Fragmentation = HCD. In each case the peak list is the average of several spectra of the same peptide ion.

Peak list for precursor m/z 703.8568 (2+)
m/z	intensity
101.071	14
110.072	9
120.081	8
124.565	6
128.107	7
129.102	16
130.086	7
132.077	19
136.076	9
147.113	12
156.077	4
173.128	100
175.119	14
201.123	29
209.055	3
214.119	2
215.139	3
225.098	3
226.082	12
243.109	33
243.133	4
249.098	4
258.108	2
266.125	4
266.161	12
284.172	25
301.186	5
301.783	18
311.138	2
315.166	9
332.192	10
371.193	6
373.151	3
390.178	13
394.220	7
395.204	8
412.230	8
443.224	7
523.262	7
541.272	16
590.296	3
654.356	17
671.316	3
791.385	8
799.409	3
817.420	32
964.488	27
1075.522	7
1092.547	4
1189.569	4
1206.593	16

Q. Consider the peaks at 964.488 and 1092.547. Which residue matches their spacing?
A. The separation is 128.059, consistent with glutamine (Q) at residue mass 128.059.

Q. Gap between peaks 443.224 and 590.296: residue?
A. The separation is 147.072, consistent with phenylalanine (F) at residue mass 147.068.

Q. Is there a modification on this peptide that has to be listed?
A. Nope.

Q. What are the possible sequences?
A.
- TVNQFYLEQHK | very strong

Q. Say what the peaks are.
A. [(101.071, "immonium Q"), (110.072, "immonium H"), (120.081, "immonium F"), (129.102, "y(1)-H2O+"), (130.086, "y(1)-NH3+"), (136.076, "immonium Y"), (147.113, "y(1)+"), (173.128, "a(2)+"), (201.123, "b(2)+"), (214.119, "internal-VN"), (215.139, "internal-LE-CO"), (243.109, "internal-NQ"), (243.133, "internal-LE"), (258.108, "internal-EQ"), (266.125, "internal-QH"), (266.161, "y(2)-H2O+"), (284.172, "y(2)+"), (311.138, "internal-FY"), (315.166, "b(3)+"), (371.193, "internal-LEQ"), (390.178, "internal-NQF"), (394.220, "y(3)-H2O+"), (395.204, "y(3)-NH3+"), (412.230, "y(3)+"), (443.224, "b(4)+"), (523.262, "y(4)-H2O+"), (541.272, "y(4)+"), (590.296, "b(5)+"), (654.356, "y(5)+"), (799.409, "y(6)-H2O+"), (817.420, "y(6)+"), (964.488, "y(7)+"), (1075.522, "y(8)-NH3+"), (1092.547, "y(8)+"), (1189.569, "y(9)-NH3+"), (1206.593, "y(9)+")]

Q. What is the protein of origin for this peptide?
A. Cytoplasmic trehalase (treF, P62601), residues 496 to 506.